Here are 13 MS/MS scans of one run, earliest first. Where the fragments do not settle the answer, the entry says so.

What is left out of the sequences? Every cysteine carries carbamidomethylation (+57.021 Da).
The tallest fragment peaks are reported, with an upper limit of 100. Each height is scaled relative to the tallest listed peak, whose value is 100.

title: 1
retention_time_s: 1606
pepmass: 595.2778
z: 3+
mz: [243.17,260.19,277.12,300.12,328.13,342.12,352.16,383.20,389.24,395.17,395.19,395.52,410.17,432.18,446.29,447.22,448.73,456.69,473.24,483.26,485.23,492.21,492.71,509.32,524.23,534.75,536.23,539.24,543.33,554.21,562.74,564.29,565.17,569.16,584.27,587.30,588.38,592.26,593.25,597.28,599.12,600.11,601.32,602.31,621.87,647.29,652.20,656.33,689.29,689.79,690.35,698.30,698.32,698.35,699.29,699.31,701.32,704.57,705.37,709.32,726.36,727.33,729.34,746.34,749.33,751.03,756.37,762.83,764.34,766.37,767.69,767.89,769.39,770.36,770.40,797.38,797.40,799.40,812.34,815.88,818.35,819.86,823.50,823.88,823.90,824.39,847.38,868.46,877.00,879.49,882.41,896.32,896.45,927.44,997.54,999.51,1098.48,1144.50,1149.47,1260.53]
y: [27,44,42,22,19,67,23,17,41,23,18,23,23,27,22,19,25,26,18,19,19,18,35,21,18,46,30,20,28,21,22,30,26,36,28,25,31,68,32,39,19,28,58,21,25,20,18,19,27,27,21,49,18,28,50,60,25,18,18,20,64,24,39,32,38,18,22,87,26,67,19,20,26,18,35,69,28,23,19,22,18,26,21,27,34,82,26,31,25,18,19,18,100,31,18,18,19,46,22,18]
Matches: {"HDLDRDCALSPDELK": "near certain, 99%"}
Labelled peaks: {"b13^2": 762.83, "b10^2": 592.26, "y13^2": 766.37, "y5": 601.32, "b12^2": 698.30, "y2": 260.19, "y3": 389.24, "y14^2": 823.90, "b12-17^2": 689.79, "y2-17": 243.17, "b12-18^2": 689.29, "b7^2": 456.69, "y12-17^2": 701.32, "b8^2": 492.21}

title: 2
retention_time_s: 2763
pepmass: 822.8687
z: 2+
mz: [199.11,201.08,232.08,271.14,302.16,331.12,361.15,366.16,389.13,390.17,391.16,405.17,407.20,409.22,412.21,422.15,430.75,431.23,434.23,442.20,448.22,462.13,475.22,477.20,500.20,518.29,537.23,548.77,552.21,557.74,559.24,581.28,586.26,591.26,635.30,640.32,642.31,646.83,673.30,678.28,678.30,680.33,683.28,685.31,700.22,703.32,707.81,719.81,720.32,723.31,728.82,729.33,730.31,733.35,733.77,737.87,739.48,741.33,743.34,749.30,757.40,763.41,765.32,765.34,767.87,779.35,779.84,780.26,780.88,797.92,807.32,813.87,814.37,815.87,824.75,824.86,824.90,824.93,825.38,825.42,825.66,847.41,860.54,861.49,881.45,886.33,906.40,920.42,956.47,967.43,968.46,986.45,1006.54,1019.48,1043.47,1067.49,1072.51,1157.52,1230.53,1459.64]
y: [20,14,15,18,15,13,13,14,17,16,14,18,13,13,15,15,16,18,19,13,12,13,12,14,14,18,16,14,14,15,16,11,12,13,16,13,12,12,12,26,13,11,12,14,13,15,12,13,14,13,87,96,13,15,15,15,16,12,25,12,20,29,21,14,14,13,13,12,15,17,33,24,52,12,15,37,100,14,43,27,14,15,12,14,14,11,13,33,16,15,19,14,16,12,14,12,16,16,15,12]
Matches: {"STPEYFLEACADNK": "near certain, 99%"}
Labelled peaks: {"y12^2+i": 729.33, "y12^2": 728.82, "parent-17^2": 814.37, "y7": 807.32, "y8": 920.42, "y6": 678.28, "parent-18^2": 813.87, "b8": 967.43, "y10": 1230.53, "y12-17^2": 720.32, "y12-18^2": 719.81, "y13^2": 779.35, "y9": 1067.49}

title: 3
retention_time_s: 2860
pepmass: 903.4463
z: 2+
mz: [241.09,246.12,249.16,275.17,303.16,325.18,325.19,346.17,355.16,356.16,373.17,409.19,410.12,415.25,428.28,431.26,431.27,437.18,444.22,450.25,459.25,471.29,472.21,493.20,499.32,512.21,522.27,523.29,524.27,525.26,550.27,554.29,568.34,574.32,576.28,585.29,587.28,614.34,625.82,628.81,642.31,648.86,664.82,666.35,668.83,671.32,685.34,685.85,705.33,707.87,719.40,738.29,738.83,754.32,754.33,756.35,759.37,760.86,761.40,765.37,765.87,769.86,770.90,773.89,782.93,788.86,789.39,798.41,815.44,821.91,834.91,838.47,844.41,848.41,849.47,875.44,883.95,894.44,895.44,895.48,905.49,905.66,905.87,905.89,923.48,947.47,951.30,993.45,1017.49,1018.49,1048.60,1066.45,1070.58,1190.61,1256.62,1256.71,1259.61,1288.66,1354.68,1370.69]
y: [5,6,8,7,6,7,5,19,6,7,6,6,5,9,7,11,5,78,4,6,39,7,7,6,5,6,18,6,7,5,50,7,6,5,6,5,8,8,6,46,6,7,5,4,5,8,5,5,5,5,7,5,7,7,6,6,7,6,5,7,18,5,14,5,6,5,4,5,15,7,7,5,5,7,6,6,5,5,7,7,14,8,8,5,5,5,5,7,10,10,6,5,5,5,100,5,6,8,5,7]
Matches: {"YLCIPAADSPSQNLTR": "very likely, 90%"}
Labelled peaks: {"y12": 1256.62, "b3": 437.18, "b4": 550.27, "y12^2": 628.81, "a4": 522.27, "y7": 815.44, "y9+i": 1018.49, "y9": 1017.49, "a2": 249.16, "y14^2": 765.37, "y15^2": 821.91, "a3": 409.19, "internal-PAAD": 355.16, "parent-18^2": 894.44, "a7": 761.40, "y7-17": 798.41, "b7": 789.39}

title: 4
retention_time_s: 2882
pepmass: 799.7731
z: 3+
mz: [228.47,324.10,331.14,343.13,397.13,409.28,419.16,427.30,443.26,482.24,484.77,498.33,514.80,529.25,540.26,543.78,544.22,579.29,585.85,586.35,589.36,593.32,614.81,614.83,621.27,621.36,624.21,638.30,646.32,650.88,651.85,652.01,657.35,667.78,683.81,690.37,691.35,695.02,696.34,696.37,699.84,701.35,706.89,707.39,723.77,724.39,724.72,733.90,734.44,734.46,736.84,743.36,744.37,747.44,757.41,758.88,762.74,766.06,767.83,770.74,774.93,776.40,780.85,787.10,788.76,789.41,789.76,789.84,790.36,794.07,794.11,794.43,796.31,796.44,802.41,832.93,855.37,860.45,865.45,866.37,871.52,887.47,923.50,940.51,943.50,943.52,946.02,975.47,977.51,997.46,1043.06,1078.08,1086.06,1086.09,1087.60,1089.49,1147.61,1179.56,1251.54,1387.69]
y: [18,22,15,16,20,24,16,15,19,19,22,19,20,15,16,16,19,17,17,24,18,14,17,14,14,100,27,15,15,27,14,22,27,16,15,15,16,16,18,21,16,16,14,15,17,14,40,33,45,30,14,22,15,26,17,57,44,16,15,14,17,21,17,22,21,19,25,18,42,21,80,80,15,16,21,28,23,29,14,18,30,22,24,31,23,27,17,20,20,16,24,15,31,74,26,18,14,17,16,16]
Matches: {"ILSLQNHHIIENNHILYLGR": "very likely, 90%"}
Labelled peaks: {"y5": 621.36, "parent-17^3": 794.11, "y18^2": 1086.06, "y7": 871.52, "y6": 734.46, "b8": 943.52, "b4-18": 409.28, "y8-17^2": 484.77, "y16-17^2": 977.51, "y13^2": 796.44, "b12^2+i": 707.39, "b4": 427.30, "y10^2": 614.83, "y18^3": 724.39, "b12^2": 706.89}

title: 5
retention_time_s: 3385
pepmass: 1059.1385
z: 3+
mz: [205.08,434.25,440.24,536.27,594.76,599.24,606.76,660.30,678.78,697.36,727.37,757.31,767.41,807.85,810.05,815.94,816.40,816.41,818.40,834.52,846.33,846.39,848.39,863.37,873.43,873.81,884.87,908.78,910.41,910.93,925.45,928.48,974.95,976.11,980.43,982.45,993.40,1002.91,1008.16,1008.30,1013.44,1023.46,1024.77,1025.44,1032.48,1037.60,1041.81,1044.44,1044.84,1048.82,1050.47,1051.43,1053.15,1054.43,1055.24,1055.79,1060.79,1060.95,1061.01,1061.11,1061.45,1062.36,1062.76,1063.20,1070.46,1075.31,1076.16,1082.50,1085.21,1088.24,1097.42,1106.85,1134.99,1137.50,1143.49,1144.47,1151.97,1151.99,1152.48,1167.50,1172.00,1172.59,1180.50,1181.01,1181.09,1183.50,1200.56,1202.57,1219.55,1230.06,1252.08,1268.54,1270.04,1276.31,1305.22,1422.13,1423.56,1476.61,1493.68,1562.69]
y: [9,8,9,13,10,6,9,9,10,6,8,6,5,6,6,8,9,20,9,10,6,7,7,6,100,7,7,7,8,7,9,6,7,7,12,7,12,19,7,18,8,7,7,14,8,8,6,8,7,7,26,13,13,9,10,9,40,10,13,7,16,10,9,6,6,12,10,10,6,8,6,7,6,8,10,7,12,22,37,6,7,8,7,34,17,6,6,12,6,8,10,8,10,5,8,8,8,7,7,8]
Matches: {"GHCLMGTCPTLQEQCTELWGPGTEVADK": "very likely, 90%"}
Labelled peaks: {"y9": 873.43, "b19^2": 1151.99, "y8": 816.41, "parent-18^3": 1053.15, "b17-18^2": 993.40, "b19-17^2": 1143.49, "b12^2": 678.78, "y22-17^2": 1252.08, "b25^2": 1422.13, "y16^2": 910.41, "y11": 1172.59, "y14": 1562.69, "b20-17^2": 1172.00, "b20^2": 1180.50, "b10-18": 1097.42, "b7": 757.31, "b5": 599.24}

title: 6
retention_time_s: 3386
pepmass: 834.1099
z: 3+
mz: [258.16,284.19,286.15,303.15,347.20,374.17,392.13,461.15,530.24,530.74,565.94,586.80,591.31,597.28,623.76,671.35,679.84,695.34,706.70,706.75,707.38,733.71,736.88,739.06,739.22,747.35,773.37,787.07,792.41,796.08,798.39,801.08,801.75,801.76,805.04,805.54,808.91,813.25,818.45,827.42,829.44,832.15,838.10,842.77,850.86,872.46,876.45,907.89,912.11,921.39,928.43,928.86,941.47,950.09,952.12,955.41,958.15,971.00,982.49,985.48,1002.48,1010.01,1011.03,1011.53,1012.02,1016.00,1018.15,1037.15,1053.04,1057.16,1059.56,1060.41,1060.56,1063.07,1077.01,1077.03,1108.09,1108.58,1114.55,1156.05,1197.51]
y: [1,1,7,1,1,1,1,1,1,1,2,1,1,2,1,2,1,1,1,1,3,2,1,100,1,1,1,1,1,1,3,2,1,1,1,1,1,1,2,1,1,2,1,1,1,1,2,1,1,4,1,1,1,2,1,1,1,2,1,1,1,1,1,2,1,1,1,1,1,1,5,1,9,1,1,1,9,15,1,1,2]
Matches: {"VWPPGAQEPCTVRPAQVEPLLR": "toss-up, 60%"}
Labelled peaks: {"y20^3": 739.06, "y20^2+i": 1108.58, "y20^2": 1108.09, "b2": 286.15, "y19^2": 1059.56, "y14^2": 818.45, "y18^2+i": 1011.53, "y21^3": 801.08, "a2": 258.16, "y18^2": 1011.03, "y19^3": 706.70}

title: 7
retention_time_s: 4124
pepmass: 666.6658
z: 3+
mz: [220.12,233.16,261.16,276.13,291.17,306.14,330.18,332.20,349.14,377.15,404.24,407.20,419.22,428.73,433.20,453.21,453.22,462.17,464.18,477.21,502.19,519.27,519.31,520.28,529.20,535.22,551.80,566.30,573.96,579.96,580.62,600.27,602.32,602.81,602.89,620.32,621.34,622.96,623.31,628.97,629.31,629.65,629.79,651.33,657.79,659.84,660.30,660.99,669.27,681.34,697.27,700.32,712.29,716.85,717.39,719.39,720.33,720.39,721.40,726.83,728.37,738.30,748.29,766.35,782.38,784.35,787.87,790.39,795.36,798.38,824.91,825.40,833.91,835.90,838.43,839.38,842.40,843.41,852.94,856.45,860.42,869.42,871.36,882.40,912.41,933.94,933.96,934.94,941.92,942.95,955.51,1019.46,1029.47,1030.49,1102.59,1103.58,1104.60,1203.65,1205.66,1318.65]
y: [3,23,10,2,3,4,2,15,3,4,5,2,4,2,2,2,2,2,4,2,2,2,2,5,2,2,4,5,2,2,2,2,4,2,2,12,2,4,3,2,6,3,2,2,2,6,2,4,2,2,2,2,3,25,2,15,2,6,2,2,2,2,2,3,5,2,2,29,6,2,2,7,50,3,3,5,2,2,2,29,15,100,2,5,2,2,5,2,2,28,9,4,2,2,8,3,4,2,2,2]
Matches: not identified

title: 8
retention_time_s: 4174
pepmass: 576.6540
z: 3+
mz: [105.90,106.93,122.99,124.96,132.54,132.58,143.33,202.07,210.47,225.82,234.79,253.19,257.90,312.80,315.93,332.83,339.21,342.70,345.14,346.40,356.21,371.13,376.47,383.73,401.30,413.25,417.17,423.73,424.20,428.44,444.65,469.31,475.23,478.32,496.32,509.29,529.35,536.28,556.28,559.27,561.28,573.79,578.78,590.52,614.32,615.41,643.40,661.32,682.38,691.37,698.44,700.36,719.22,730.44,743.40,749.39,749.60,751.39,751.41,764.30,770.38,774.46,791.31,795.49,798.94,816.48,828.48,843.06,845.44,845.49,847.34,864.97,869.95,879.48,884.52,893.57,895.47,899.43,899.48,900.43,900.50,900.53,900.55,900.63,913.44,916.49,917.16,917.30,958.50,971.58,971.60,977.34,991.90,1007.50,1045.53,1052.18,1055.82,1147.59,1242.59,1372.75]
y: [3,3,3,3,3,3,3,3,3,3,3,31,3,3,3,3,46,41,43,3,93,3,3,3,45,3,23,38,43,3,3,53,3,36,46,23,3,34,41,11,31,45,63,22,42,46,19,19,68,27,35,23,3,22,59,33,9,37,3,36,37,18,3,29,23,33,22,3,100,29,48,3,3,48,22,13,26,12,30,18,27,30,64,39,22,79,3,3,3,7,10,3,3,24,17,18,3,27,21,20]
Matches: {"IIELLTEAYGEVHIK": "near certain, 99%"}
Labelled peaks: {"y7": 845.44, "b3": 356.21, "y8": 916.49, "y6": 682.38, "b4": 469.31, "y4": 496.32, "y10^2": 573.79, "y14-18^2": 798.94, "y12": 1372.75, "y9": 1045.53, "y13^2": 751.41}

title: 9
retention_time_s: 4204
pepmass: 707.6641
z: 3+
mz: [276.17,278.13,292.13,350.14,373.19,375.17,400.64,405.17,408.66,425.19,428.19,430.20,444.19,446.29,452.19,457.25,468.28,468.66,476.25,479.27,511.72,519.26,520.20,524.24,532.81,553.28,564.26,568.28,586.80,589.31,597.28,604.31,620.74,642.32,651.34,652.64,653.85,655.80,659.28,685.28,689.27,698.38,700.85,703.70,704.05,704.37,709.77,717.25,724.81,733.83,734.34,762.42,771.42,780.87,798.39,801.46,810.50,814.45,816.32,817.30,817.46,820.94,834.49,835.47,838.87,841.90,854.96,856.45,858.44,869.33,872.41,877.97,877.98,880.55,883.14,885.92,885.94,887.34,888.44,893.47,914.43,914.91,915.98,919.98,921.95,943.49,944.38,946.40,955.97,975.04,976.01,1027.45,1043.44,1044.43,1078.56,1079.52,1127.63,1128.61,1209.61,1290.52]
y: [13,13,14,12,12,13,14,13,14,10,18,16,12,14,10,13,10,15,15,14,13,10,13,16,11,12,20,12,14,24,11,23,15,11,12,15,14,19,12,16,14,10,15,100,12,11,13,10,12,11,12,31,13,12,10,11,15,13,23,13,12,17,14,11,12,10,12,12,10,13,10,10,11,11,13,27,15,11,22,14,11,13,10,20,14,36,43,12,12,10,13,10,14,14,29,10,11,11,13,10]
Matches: {"EHEEYQAGVDEFQLWLK": "very likely, 90%"}
Labelled peaks: {"b8": 944.38, "y8": 1078.56, "y9^2": 589.31, "b6": 816.32, "y6": 834.49, "b9": 1043.44, "b6^2": 408.66, "b7-18": 869.33, "b7^2": 444.19, "y6-17": 817.46, "b7": 887.34}

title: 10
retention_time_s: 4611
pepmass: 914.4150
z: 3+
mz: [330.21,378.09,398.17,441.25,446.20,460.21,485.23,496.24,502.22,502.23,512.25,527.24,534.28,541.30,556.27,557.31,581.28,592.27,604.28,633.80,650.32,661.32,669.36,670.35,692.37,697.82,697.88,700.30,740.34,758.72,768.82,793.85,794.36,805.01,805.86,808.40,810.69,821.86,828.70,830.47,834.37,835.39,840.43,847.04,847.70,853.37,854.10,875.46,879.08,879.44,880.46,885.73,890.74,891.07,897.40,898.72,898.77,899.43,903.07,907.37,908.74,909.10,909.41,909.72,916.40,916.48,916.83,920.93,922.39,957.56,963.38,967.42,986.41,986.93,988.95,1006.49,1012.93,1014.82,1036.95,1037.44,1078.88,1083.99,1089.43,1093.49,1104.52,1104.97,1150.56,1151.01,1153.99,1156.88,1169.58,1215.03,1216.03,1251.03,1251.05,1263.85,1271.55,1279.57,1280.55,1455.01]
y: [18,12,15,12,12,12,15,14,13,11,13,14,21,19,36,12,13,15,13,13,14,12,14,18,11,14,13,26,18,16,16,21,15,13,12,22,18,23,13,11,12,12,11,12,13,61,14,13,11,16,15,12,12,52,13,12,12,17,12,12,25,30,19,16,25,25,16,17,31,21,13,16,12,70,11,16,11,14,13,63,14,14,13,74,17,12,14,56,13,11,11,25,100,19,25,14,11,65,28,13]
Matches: {"ALGAQDLTEAEGWHFFCFQGEATR": "near certain, 99%"}
Labelled peaks: {"y18^2": 1093.49, "y19^2": 1151.01, "b6": 556.27, "y11^2": 700.30, "parent-17^3": 908.74, "y20^2": 1215.03, "y13^2": 821.86, "y7": 808.40, "b14^2": 740.34, "b9": 899.43, "b17^2": 967.42, "b7": 669.36, "y17^2": 1036.95, "b5": 441.25, "y23^3": 890.74, "y16^2": 986.41, "b19^2": 1104.97, "y6": 661.32}

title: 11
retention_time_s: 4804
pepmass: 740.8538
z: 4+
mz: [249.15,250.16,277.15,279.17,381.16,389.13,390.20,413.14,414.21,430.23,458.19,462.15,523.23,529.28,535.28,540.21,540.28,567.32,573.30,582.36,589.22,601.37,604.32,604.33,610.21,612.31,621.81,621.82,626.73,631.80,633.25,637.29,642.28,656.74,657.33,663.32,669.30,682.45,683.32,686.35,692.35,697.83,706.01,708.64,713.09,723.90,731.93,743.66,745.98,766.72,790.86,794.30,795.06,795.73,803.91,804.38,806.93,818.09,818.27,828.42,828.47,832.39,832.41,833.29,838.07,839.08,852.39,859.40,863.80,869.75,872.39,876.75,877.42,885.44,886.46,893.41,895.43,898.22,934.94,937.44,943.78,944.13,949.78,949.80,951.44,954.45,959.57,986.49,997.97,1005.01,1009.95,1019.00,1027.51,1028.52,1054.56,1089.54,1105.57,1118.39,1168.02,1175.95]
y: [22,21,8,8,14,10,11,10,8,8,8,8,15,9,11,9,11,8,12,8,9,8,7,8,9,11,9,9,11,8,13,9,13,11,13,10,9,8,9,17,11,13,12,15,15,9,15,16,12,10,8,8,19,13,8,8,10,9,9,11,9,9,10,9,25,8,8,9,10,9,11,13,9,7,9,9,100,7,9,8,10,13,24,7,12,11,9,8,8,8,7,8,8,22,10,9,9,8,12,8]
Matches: {"LYGDESELHFWTVAAHYLHSLSQEK": "very likely, 90%"}
Labelled peaks: {"y23^3": 895.43, "y21^3": 838.07, "y24^3": 949.78, "y20^3": 795.06, "y12^2": 692.35, "y7": 828.42, "y10-18^2": 612.31, "y5": 604.33, "b2": 277.15, "y17^2": 1027.51, "y17-17^2": 1019.00, "internal-HYL": 414.21, "y15^2": 885.44}

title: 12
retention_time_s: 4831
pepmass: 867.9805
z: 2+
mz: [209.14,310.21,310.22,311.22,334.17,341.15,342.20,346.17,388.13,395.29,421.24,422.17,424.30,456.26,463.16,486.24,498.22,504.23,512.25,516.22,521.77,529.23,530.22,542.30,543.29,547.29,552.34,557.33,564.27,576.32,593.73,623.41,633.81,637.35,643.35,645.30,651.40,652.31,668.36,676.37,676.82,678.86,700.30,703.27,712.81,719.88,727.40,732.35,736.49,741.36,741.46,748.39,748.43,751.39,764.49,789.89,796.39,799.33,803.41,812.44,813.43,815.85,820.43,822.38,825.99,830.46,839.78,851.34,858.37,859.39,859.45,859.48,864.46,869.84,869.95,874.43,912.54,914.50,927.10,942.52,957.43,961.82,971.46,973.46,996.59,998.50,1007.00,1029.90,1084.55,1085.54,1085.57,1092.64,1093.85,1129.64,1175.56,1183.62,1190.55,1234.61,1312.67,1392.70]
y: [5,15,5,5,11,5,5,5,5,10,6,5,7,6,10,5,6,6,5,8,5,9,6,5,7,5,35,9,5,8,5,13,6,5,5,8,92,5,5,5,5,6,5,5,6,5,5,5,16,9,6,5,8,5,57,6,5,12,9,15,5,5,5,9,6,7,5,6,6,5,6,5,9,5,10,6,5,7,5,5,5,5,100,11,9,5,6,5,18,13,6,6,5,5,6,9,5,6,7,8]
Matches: {"LPVLEVLPGGGWDNLR": "very likely, 90%"}
Labelled peaks: {"y9": 971.46, "b6": 651.40, "b7": 764.49, "b5": 552.34, "y10": 1084.55, "b3": 310.21, "a6": 623.41, "y11": 1183.62, "y12": 1312.67, "y9^2": 486.24}

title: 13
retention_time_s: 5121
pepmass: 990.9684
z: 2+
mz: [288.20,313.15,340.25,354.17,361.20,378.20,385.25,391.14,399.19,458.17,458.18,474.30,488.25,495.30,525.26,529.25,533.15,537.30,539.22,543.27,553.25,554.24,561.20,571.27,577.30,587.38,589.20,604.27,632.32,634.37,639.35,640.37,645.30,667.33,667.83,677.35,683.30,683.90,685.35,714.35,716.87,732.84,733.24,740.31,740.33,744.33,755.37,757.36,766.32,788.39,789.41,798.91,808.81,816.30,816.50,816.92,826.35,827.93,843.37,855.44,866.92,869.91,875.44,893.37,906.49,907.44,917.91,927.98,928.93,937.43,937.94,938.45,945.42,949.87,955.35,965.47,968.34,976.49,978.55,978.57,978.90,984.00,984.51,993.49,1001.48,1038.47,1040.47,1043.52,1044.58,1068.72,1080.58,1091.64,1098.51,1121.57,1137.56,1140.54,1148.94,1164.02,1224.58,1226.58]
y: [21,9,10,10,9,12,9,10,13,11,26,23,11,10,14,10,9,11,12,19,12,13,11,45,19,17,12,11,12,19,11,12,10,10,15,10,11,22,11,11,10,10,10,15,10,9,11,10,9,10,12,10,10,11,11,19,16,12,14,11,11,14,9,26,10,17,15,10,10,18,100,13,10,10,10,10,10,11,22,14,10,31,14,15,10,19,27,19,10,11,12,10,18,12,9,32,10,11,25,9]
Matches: {"ENVDIWSVGCIMGEMIK": "very likely, 90%"}
Labelled peaks: {"b5": 571.27, "b4": 458.18, "y11": 1224.58, "y9": 1038.47, "y5": 577.30, "b5-17": 554.24, "b5-18": 553.25, "y11-17^2": 604.27, "b6": 757.36, "b6-17": 740.33, "y10": 1137.56}

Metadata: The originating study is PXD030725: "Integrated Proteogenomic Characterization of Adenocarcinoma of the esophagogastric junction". Sampled organism(s): Homo sapiens. Sample conditions: material: esophagogastric junction tissue. Digestion: trypsin. Instrument used: autoflex.